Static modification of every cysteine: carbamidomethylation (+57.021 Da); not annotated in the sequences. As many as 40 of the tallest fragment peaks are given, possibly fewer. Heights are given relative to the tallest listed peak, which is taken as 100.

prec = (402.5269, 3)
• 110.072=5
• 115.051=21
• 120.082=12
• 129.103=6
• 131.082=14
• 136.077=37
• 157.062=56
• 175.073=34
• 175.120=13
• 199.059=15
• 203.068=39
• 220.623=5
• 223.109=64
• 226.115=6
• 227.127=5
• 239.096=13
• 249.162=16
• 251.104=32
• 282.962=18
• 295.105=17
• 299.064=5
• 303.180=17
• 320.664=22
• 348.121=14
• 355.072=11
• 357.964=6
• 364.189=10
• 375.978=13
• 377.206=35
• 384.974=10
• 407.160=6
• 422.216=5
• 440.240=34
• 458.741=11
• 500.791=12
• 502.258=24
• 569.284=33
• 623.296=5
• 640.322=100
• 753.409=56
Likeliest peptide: SDSYLAEHQR
Est. probability: 0.99
Mods: none; Molecular formula: C50H76N16O19; Theoretical neutral mass: 1204.5473 Da; Precursor error: +9.6 ppm; Intensity explained: 67%; Bond coverage: 8 of 9; Taxon: Homo sapiens; Precursor neutral mass: 1204.559 Da; Order taken from the database: S1-D2
Matched peaks: 175.120 -> y1 +R | 303.180 -> y2 +Q | 440.240 -> y3 +H | 220.623 -> y3++ | 569.284 -> y4 +E | 640.322 -> y5 +A | 320.664 -> y5++ | 753.409 -> y6 +L | 377.206 -> y6++ | 458.741 -> y7++ +Y | 502.258 -> y8++ +S | 203.068 -> b2 +SD | 623.296 -> y5-NH3 | 175.073 -> a2 | 223.109 -> internal SY-CO | 251.104 -> internal SY | 364.189 -> internal SYL | 110.072 -> Imm-H | 136.077 -> Imm-Y

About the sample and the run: organism=Homo sapiens. Digestion was done with trypsin. Ions fragmented via HCD.